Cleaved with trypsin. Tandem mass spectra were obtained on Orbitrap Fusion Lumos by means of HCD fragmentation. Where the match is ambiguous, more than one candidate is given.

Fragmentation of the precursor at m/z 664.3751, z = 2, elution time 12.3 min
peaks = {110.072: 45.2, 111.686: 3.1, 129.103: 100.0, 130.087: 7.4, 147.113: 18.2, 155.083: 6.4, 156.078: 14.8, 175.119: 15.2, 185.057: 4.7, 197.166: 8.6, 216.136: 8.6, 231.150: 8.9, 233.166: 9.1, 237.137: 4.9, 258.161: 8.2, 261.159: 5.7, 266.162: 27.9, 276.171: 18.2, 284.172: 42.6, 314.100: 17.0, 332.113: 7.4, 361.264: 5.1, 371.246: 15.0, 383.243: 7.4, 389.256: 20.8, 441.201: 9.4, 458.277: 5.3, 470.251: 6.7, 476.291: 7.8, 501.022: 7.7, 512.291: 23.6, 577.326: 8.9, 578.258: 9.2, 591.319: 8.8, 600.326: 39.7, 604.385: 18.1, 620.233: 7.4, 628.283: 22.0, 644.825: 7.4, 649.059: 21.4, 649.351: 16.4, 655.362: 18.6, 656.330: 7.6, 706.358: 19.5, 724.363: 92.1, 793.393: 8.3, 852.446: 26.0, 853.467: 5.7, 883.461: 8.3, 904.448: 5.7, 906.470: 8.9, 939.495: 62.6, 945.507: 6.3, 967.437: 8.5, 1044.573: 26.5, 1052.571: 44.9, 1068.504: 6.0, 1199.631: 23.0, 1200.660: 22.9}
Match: KFISKPN[Deamidated]EVHK, probability 0.98
Elemental formula: C61H98N16O17
Error: +4.6 ppm
Explained intensity: 75%
Bond coverage: 9 of 10
Neutral mass: 1326.736 Da
Annotation:
147.113  y1
284.172  y2
383.243  y3
512.291  y4
724.363  y6
852.446  y7
939.495  y8
470.251  y8²⁺
1052.571  y9
1199.631  y10
600.326  y10²⁺
276.171  b2
389.256  b3
476.291  b4
604.385  b5
945.507  b8
1044.573  b9
591.319  b10²⁺
129.103  y1-H2O
130.087  y1-NH3
266.162  y2-H2O
706.358  y6-H2O
258.161  b2-H2O
371.246  b3-H2O
458.277  b4-H2O
361.264  a3
655.362  precursor-H2O²⁺
216.136  internal-SK
233.166  internal-FI-CO
237.137  internal-VH
261.159  internal-FI
441.201  internal-PN[Deamidated]EV
578.258  internal-PN[Deamidated]EVH
110.072  Imm-H